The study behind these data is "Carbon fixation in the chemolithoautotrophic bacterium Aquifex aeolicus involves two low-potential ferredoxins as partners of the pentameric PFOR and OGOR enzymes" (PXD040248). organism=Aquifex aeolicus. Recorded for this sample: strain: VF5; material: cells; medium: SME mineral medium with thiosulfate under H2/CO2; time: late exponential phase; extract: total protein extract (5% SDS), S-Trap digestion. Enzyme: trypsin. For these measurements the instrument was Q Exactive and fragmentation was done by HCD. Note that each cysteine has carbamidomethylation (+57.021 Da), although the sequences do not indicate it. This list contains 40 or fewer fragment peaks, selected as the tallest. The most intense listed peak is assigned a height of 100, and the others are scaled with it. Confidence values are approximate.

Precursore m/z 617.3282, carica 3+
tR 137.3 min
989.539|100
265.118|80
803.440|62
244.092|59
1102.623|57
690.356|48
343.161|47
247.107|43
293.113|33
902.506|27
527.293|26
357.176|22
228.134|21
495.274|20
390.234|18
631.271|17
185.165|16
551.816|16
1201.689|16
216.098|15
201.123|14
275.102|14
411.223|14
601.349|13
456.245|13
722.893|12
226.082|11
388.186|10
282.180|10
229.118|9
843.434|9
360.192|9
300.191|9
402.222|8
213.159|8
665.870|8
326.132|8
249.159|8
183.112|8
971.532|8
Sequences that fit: {"EYINEVISVIYHTAAK": 0.99}
PTMs: none | Error: +0.3 ppm | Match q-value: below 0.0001 | Source protein: Small ribosomal subunit protein bS20 (rpsT, O67643) | Residues: 49-64 | Organism: Aquifex aeolicus | Measured neutral mass: 1848.963 Da
Interpreted peaks: 390.234 (y4); 527.293 (y5); 690.356 (y6); 803.440 (y7); 402.222 (y7(2+)); 902.506 (y8); 989.539 (y9); 495.274 (y9(2+)); 1102.623 (y10); 551.816 (y10(2+)); 1201.689 (y11); 601.349 (y11(2+)); 665.870 (y12(2+)); 722.893 (y13(2+)); 293.113 (b2); 201.123 (y2-NH3); 971.532 (y9-H2O); 275.102 (b2-H2O); 388.186 (b3-H2O); 631.271 (b5-H2O); 265.118 (a2); 185.165 (internal VI-CO); 213.159 (internal VI); 216.098 (internal NE-CO); 226.082 (internal NE-H2O); 228.134 (internal IN); 229.118 (internal EV); 244.092 (internal NE); 282.180 (internal VIS-H2O); 300.191 (internal VIS); 343.161 (internal NEV); 357.176 (internal INE); 456.245 (internal INEV)